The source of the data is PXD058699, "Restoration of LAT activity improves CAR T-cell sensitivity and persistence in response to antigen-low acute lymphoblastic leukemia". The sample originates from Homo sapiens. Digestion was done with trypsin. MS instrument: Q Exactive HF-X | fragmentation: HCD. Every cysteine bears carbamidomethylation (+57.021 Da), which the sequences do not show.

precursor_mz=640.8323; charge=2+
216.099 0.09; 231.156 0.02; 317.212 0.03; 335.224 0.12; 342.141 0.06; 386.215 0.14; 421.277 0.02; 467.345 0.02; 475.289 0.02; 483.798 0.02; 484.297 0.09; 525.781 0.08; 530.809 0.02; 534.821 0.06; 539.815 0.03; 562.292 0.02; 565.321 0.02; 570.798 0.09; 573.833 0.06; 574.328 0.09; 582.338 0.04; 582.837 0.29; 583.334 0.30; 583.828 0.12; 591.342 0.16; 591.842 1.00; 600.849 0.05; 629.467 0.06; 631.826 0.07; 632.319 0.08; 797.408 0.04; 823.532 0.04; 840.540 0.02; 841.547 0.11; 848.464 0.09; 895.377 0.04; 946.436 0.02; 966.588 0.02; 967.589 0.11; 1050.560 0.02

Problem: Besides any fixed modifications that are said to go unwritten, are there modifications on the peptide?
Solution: The answer is yes: phosphorylation on S4, a heavy SILAC label on R7, a SILAC label on K8 and a SILAC label on K11.

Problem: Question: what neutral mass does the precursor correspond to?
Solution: Taking the proton mass 1.00728 off the m/z and then multiplying by 2 gives 1279.650 Da.

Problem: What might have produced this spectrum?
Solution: {"NTGS(ph)PDR(+6)K(+4)PSK(+4)": "very strong, 99%"}

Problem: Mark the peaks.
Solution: precursor-H3PO4^2+ = 591.842, y3 = 335.224, y7 = 841.547, y9-H3PO4 = 967.589, y9-H3PO4^2+ = 484.297, b2 = 216.099, b8-H3PO4 = 848.464, precursor-NH3^2+ = 632.319, precursor-H2O^2+ = 631.826, b4-H3PO4 = 342.141, y10-H3PO4^2+ = 534.821, y5 = 629.467, y7-H2O = 823.532, y3-H2O = 317.212, b8 = 946.436, y7^2+ = 421.277, y4 = 467.345

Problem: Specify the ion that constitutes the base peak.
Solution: mz=591.842; ion=precursor-H3PO4^2+; description=the whole peptide after loss of phosphoric acid

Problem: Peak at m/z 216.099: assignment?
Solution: m/z 216.099 is labelled b2, which refers to the first 2 residues (NT), charge 1+.

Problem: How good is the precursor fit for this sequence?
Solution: Calc. m/z 640.8307, error +2.5 ppm.

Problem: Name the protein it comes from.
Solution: Tyrosine-protein kinase BAZ1B (BAZ1B, Q9UIG0), residues 309 to 319.